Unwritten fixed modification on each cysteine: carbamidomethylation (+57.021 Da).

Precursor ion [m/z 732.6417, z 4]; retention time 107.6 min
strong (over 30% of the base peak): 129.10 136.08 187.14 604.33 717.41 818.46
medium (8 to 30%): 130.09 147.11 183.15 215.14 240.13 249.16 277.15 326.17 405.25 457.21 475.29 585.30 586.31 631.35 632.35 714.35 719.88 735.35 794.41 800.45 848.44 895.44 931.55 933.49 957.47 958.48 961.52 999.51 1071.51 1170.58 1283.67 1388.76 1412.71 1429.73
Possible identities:
  KLYPEYYNVIEKPIDMITIETNIK: 99%
Elemental formula: C136H215N29O40S
Monoisotopic mass: 2926.5402 Da
Precursor mass error: -0.8 ppm
Intensity explained: 81%
Bond coverage: 15 of 23
Observed mass: 2926.538 Da
Matched peaks: 129.10 y1-H2O, 130.09 y1-NH3, 136.08 immonium Y, 147.11 y1, 187.14 IT-CO internal, 215.14 IT internal, 249.16 LY-CO internal, 277.15 LY internal, 326.17 PID internal, 405.25 b3, 457.21 PIDM internal, 475.29 y4, 586.31 y5-H2O, 604.33 y5, 631.35 b5, 717.41 y6, 794.41 b6, 800.45 y7-H2O, 818.46 y7, 931.55 y8, 933.49 b15++, 957.47 b7, 958.48 b7 13C, 1071.51 b8, 1170.58 b9, 1283.67 b10, 1412.71 b11

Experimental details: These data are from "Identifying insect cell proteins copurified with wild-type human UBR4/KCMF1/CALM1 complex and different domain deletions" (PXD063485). The biological material was derived from Trichoplusia ni. Proteins were proteolysed with trypsin. MS/MS on Orbitrap Exploris 480, fragmentation by HCD.